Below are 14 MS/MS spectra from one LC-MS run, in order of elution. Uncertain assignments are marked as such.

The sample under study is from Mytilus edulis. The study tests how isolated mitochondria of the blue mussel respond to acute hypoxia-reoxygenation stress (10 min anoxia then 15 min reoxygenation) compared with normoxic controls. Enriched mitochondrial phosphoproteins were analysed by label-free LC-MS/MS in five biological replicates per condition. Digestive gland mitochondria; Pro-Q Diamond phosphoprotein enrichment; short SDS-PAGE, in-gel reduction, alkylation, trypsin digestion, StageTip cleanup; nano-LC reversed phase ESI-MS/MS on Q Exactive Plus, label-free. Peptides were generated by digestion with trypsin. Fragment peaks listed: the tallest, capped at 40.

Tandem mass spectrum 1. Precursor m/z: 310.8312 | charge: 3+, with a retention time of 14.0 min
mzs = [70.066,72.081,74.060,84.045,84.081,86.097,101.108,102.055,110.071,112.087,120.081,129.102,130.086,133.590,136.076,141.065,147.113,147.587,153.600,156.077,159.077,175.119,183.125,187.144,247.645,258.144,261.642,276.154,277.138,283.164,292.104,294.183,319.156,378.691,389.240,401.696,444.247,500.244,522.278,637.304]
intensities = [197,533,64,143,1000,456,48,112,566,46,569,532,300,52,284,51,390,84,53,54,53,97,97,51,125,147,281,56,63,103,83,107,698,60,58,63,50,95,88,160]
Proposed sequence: HRVEDFK [0.95]
Calculated monoisotopic mass: 929.4719 Da; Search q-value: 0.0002; Organism: Mytilus edulis
Annotated peaks: 72.081 imm(V), 74.060 y1^2, 84.045 imm(E-H2O), 84.081 imm(K-NH3), 101.108 imm(K), 102.055 imm(E), 110.071 imm(H), 112.087 imm(R-NH3), 120.081 imm(F), 129.102 y1-H2O, 130.086 y1-NH3, 147.113 y1, 147.587 b2^2, 261.642 b4^2, 276.154 b2-H2O, 277.138 b2-NH3, 294.183 y2, 319.156 b5^2, 500.244 int. RVED, 522.278 b4, 637.304 b5

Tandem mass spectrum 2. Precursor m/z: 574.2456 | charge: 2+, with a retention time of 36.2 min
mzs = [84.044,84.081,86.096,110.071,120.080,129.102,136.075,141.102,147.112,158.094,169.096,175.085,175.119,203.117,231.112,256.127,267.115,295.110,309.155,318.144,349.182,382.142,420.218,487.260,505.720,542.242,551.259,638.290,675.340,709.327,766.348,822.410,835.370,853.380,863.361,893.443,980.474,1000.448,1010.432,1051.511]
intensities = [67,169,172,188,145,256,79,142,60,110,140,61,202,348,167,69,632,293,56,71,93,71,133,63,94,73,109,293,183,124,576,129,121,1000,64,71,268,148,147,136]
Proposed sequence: M[+15.9949]FSGASMASSR [0.99]
Calculated monoisotopic mass: 1146.4798 Da; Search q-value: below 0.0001; Organism: Mytilus edulis
Annotated peaks: 120.080 imm(F), 158.094 y1-NH3, 175.119 y1, 231.112 b2-CH4SO, 267.115 a2, 295.110 b2, 318.144 b3-CH4SO, 349.182 y3, 382.142 b3, 420.218 y4, 551.259 y5, 638.290 y6, 709.327 y7, 766.348 y8, 835.370 y9-H2O, 853.380 y9, 1000.448 y10

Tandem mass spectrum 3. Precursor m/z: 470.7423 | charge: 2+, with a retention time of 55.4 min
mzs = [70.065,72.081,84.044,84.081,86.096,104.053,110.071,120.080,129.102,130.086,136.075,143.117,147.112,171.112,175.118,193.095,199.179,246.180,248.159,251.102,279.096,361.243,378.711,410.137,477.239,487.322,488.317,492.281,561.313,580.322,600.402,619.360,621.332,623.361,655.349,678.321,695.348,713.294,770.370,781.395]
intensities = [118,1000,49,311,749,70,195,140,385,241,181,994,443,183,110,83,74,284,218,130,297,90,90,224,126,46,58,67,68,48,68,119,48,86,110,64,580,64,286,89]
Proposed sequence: AVDYMITK [0.99]
Calculated monoisotopic mass: 939.4736 Da; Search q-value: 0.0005
Annotated peaks: 72.081 imm(V), 84.081 imm(K-NH3), 86.096 imm(L/I), 104.053 imm(M), 129.102 y1-H2O, 130.086 y1-NH3, 136.075 imm(Y), 143.117 a2, 147.112 y1, 171.112 b2, 248.159 y2, 251.102 int. DY-CO, 279.096 int. DY, 361.243 y3, 410.137 int. DYM, 492.281 y4, 655.349 y5, 770.370 y6

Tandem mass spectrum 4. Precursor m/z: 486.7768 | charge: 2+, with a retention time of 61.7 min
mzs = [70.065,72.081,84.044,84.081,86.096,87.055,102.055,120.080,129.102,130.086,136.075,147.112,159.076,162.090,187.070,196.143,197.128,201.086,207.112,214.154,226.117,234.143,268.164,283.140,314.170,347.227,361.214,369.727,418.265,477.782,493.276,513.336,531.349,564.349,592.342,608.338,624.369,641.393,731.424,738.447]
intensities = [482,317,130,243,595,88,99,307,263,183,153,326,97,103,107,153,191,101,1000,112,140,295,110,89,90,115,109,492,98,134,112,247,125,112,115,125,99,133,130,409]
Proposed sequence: SFPQGPLVK [0.95]
Calculated monoisotopic mass: 971.5440 Da; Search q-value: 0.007; Organism: Mytilus edulis
Annotated peaks: 70.065 imm(P), 72.081 imm(V), 84.044 imm(Q-NH3), 84.081 imm(K-NH3), 86.096 imm(L/I), 120.080 imm(F), 129.102 y1-H2O, 130.086 y1-NH3, 147.112 y1, 207.112 a2, 226.117 int. PQ, 268.164 int. GPL, 283.140 int. PQG, 361.214 y7-NH3^2, 369.727 y7^2, 493.276 int. PQGPL, 513.336 y5, 592.342 int. PQGPLV, 624.369 y6-NH3, 641.393 y6, 738.447 y7

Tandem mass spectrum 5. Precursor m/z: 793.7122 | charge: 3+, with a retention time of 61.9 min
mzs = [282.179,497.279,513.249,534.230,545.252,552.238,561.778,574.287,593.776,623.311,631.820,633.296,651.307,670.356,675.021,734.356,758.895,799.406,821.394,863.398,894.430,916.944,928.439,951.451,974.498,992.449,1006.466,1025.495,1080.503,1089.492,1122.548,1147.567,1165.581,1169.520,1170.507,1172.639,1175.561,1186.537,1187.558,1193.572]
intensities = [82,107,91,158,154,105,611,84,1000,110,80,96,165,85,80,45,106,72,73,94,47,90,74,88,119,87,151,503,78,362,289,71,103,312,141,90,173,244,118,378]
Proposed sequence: ELGHDVKDEGLPPEEAAQM[+15.9949]AAR [0.90]
Calculated monoisotopic mass: 2378.1172 Da; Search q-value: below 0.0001; Organism: Mytilus edulis
Annotated peaks: 513.249 y10-CH4SO^2, 534.230 b5-H2O, 545.252 y10^2, 552.238 b5, 561.778 y11-CH4SO^2, 593.776 y11^2, 623.311 a6, 633.296 b6-H2O, 651.307 b6, 670.356 y7-CH4SO, 734.356 y7, 799.406 y8-CH4SO, 863.398 y8, 894.430 b8, 928.439 y9-CH4SO, 992.449 y9, 1025.495 y10-CH4SO, 1089.492 y10, 1122.548 y11-CH4SO, 1165.581 a11, 1169.520 y11-NH3, 1175.561 b11-H2O, 1186.537 y11, 1193.572 b11

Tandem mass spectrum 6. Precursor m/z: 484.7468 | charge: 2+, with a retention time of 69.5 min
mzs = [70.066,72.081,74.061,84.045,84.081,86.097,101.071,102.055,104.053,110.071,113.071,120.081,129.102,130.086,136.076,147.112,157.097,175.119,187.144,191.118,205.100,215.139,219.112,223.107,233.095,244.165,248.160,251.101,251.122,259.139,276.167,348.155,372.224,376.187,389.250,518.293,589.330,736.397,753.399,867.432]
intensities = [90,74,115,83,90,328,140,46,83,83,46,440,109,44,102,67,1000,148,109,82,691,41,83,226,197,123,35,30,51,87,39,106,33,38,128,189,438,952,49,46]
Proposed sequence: TMFAEITR [0.99]
Calculated monoisotopic mass: 967.4797 Da; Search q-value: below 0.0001
Annotated peaks: 74.061 a1, 84.045 imm(E-H2O), 86.097 imm(L/I), 102.055 imm(E), 104.053 imm(M), 120.081 imm(F), 175.119 y1, 187.144 int. IT-CO, 191.118 int. FA-CO, 205.100 a2, 215.139 int. IT, 219.112 int. FA, 233.095 b2, 259.139 y2-NH3, 276.167 y2, 348.155 int. FAE, 372.224 y3-NH3, 389.250 y3, 518.293 y4, 589.330 y5, 736.397 y6, 867.432 y7

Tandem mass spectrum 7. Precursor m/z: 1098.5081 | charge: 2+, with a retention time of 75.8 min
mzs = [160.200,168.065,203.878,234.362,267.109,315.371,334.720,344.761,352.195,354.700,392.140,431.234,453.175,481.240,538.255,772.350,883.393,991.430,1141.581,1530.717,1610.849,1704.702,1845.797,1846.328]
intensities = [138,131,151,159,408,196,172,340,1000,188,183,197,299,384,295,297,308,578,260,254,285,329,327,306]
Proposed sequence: TIHEADTDGDKQISFDEFK [0.90]
Calculated monoisotopic mass: 2195.0019 Da; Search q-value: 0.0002; Organism: Mytilus edulis
Annotated peaks: 267.109 int. HE, 352.195 b3, 453.175 int. HEAD, 481.240 b4, 538.255 y4, 772.350 y6, 883.393 b8, 991.430 y17^2, 1141.581 y9

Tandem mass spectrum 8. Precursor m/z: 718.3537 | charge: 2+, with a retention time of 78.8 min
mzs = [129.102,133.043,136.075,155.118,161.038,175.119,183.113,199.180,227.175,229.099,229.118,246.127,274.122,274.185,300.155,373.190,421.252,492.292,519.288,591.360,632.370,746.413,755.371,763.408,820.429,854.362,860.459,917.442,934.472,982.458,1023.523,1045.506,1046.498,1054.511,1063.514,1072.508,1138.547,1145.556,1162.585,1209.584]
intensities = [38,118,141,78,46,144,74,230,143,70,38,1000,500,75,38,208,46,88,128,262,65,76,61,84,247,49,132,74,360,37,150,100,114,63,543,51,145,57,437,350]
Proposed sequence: C[+57.0215]LVENGGDVAFVR [0.99]
Calculated monoisotopic mass: 1434.6925 Da; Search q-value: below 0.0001; Organism: Mytilus edulis
Annotated peaks: 133.043 a1, 175.119 y1, 229.118 int. VE, 246.127 a2, 274.122 b2, 274.185 y2, 373.190 b3, 421.252 y3, 492.292 y4, 591.360 y5, 763.408 y7, 820.429 y8, 917.442 y9-NH3, 934.472 y9, 1045.506 y10-H2O, 1046.498 y10-NH3, 1063.514 y10, 1145.556 y11-NH3, 1162.585 y11

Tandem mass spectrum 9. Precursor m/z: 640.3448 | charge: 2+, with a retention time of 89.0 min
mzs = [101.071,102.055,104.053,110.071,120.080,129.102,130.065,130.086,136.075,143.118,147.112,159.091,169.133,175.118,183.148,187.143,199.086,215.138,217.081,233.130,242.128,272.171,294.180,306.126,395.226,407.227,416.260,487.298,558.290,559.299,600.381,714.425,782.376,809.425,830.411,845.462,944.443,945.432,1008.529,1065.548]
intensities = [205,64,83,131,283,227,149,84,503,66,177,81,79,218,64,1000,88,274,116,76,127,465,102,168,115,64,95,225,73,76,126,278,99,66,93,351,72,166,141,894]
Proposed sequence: TLGYMNIALQR [0.99]
Calculated monoisotopic mass: 1278.6754 Da; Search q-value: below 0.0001; Organism: Mytilus edulis
Annotated peaks: 101.071 imm(Q), 104.053 imm(M), 136.075 imm(Y), 175.118 y1, 187.143 a2, 215.138 b2, 416.260 y3, 487.298 y4, 600.381 y5, 714.425 y6, 845.462 y7, 1008.529 y8, 1065.548 y9

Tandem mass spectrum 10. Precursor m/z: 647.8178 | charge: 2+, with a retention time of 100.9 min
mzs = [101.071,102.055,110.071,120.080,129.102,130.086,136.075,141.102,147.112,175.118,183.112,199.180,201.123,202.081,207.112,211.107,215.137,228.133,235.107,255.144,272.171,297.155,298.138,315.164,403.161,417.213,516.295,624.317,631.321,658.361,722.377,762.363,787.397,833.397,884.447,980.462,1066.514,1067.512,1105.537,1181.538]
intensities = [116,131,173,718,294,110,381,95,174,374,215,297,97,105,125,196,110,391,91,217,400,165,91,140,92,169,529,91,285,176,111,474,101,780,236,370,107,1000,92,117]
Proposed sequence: LNSFAMDMIPR [0.99]
Calculated monoisotopic mass: 1293.6210 Da; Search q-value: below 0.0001; Organism: Mytilus edulis
Annotated peaks: 120.080 imm(F), 175.118 y1, 202.081 int. NS, 207.112 int. SF-CO, 211.107 b2-NH3, 228.133 b2, 235.107 int. SF, 255.144 y2-NH3, 272.171 y2, 297.155 b3-H2O, 298.138 b3-NH3, 315.164 b3, 516.295 y4, 631.321 y5, 762.363 y6, 833.397 y7, 980.462 y8, 1181.538 y10

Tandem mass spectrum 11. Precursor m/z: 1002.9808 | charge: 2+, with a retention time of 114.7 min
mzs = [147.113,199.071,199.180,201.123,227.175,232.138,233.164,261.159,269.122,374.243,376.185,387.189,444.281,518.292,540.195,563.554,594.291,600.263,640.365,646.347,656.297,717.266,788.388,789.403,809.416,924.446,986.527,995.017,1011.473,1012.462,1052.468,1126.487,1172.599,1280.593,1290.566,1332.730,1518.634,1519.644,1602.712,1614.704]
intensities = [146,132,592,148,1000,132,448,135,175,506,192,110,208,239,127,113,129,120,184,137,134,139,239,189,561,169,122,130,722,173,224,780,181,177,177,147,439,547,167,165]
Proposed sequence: LIFIDNYDSDYQNSGLK [0.50] / IIFIDNYDSDYQNSGLK [0.50]
The I/L forms fit the peaks equally well.
Annotated peaks, assuming the first: 147.113 y1, 199.180 a2, 227.175 b2, 233.164 int. IF-CO, 261.159 int. IF, 374.243 b3, 376.185 int. FID, 518.292 y5, 646.347 y6, 809.416 y7, 924.446 y8, 1011.473 y9, 1518.634 y13, 1519.644 y13+i, 1614.704 y14-NH3

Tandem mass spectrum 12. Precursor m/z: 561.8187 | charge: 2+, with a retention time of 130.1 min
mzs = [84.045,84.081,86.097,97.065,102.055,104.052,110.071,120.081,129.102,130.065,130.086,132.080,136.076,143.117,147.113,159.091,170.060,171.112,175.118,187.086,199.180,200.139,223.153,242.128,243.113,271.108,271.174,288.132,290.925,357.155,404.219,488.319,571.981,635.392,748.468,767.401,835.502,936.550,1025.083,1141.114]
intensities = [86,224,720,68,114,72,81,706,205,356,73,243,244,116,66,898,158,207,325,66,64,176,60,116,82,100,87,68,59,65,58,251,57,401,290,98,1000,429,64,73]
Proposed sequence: WTSLFSLLR [0.99]
Calculated monoisotopic mass: 1121.6233 Da; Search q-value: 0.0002; Organism: Mytilus edulis
Annotated peaks: 86.097 imm(L/I), 120.081 imm(F), 159.091 imm(W), 175.118 y1, 271.174 y2-NH3, 288.132 b2, 357.155 b3-H2O, 488.319 y4, 635.392 y5, 748.468 y6, 835.502 y7, 936.550 y8

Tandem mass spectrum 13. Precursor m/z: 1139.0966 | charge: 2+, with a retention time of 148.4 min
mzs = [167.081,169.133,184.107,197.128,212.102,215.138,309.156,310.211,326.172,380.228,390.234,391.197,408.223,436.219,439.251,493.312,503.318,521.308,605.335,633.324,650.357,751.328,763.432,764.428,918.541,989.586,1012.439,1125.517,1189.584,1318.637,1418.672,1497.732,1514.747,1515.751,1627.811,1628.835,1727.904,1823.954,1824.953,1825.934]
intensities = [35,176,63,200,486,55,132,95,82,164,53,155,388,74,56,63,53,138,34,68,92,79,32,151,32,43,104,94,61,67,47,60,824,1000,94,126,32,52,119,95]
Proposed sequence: ELPNPVIPVEFYDNFITAAK [0.90]
Calculated monoisotopic mass: 2276.1729 Da; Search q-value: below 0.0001; Organism: Mytilus edulis
Annotated peaks: 215.138 a2, 309.156 int. PNP, 310.211 int. PVI, 326.172 int. PVE, 390.234 y4, 408.223 int. PNPV, 436.219 b4-H2O, 439.251 int. IPVE, 503.318 y5, 521.308 int. PNPVI, 633.324 b6-NH3, 751.328 int. PVEFYD, 763.432 b7, 764.428 y7, 1189.584 y10, 1318.637 y11, 1497.732 y13-NH3, 1514.747 y13, 1515.751 y13+i, 1627.811 b14, 1823.954 y16

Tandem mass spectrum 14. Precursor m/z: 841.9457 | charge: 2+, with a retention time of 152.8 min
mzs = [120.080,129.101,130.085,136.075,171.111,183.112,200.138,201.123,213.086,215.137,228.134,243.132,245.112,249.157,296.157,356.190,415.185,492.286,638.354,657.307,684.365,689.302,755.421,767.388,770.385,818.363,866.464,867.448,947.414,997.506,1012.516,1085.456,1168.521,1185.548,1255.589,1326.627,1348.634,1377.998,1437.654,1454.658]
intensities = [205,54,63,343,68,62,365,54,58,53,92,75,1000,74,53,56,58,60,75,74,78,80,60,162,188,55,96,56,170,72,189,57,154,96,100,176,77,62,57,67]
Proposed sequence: IEGEDLLLEIEALPE [0.90]
Calculated monoisotopic mass: 1681.8662 Da; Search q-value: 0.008; Organism: Mytilus edulis
Annotated peaks: 215.137 a2, 243.132 b2, 245.112 y2, 657.307 b6, 770.385 b7, 1012.516 b9